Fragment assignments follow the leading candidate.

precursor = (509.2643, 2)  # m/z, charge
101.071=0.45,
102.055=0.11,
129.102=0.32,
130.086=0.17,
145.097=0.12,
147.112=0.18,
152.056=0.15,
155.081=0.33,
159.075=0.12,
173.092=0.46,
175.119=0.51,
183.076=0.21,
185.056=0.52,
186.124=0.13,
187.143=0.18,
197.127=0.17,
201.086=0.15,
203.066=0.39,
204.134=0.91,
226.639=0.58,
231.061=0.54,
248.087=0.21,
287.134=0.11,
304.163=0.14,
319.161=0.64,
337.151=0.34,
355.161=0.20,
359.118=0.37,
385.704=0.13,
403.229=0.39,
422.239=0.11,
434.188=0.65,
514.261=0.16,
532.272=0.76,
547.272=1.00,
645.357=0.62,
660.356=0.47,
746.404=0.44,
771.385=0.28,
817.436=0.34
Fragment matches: 102.055 a1; 173.092 a2; 175.119 y1; 183.076 b2-H2O; 201.086 b2; 287.134 y2-NH3; 304.163 y2; 355.161 b4-H2O; 403.229 y3; 514.261 y4-H2O; 532.272 y4; 645.357 y5; 746.404 y6; 817.436 y7
Call: EAATLEVER - high
Formula: C42H72N12O17 | Error: +0.2 ppm | Backbone bonds with an ion: 7 of 8 | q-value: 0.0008 | Protein: Hepatoma-derived growth factor (HDGF, P51858) | Protein's organism: Homo sapiens | Measured neutral mass: 1016.514 Da

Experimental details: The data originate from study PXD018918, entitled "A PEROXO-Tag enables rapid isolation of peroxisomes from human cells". The sample was sourced from Homo sapiens. The study introduces a peroxisome-targeted 3XHA epitope tag (PEROXO-Tag) and an anti-HA immunoprecipitation workflow for rapid isolation of peroxisomes from HEK293T cells, characterised by proteomics. Conditions of this sample: strain: HEK293T; material: whole-cell lysate; extract: none (whole-cell digest); pool: Control-PEROXO and HA-PEROXO cells combined, high pH fractionated. Proteins were cut into peptides with trypsin. Tandem mass spectra were obtained on Q Exactive HF-X.